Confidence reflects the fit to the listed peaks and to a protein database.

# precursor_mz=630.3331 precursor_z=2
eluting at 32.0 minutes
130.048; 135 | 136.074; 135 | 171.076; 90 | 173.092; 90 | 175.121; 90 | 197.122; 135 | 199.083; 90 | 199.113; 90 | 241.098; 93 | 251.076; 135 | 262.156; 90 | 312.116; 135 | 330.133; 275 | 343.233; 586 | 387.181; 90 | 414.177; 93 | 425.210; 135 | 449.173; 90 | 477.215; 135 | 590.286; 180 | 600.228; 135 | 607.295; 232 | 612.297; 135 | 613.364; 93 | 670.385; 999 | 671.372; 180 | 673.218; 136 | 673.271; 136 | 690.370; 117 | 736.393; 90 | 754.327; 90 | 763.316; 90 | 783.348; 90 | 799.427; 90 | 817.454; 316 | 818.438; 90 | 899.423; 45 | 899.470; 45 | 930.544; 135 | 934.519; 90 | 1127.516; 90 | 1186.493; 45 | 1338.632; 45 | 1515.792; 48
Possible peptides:
#1 EAELFGGNVPVK (prob. 0.90)
Modified residues: none
Mass error: -3.3 ppm
Share of listed intensity explained: 46%
Bond coverage: 5 of 11
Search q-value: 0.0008
Observed mass: 1258.652 Da
Peak labels:
130.048; 135 <?> | 136.074; 135 <?> | 171.076; 90 <?> | 173.092; 90 <a2> | 175.121; 90 <?> | 197.122; 135 <?> | 199.083; 90 <?> | 199.113; 90 <?> | 241.098; 93 <?> | 251.076; 135 <?> | 262.156; 90 <?> | 312.116; 135 <b3-H2O> | 330.133; 275 <b3> | 343.233; 586 <y3> | 387.181; 90 <?> | 414.177; 93 <?> | 425.210; 135 <b4-H2O> | 449.173; 90 <?> | 477.215; 135 <?> | 590.286; 180 <b5> | 600.228; 135 <?> | 607.295; 232 <?> | 612.297; 135 <?> | 613.364; 93 <y6> | 670.385; 999 <y7> | 671.372; 180 <?> | 673.218; 136 <?> | 673.271; 136 <?> | 690.370; 117 <?> | 736.393; 90 <?> | 754.327; 90 <?> | 763.316; 90 <?> | 783.348; 90 <?> | 799.427; 90 <?> | 817.454; 316 <y8> | 818.438; 90 <?> | 899.423; 45 <b9-H2O> | 899.470; 45 <?> | 930.544; 135 <y9> | 934.519; 90 <?> | 1127.516; 90 <?> | 1186.493; 45 <?> | 1338.632; 45 <?> | 1515.792; 48 <?>

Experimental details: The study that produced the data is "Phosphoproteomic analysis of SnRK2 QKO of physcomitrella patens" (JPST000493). Conditions of this sample: organism: Physcomitrella patens. For digestion, trypsin was used. The data come from TripleTOF 5600.